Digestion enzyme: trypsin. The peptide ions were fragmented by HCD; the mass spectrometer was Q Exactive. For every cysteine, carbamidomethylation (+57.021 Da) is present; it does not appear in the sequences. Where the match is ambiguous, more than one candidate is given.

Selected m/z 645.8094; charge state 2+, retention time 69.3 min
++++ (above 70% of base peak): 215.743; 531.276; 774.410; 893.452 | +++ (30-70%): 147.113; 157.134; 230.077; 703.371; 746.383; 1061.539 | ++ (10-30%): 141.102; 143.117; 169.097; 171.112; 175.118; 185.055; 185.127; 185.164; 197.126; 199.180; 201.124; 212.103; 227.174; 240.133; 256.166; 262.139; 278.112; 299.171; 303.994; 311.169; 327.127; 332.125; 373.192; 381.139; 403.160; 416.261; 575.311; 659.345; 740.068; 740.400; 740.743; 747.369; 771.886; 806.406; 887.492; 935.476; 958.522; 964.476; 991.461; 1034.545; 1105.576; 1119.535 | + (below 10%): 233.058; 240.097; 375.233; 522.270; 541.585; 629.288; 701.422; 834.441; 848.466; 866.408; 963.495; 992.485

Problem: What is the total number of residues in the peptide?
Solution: 11 residues long.

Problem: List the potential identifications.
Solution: DNPAFSFLHDK (0.99)

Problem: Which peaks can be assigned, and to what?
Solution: [(147.11, "y1"), (230.08, "b2"), (262.14, "y2"), (327.13, "b3"), (381.14, "b4-NH3"), (522.27, "y9-H2O++"), (531.28, "y9++"), (659.35, "y5"), (746.38, "y6"), (893.45, "y7"), (964.48, "y8"), (1061.54, "y9")]

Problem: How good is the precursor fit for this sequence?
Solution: The expected m/z is 645.8093, making the error +0.2 ppm.

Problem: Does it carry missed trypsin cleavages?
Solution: The peptide contains none.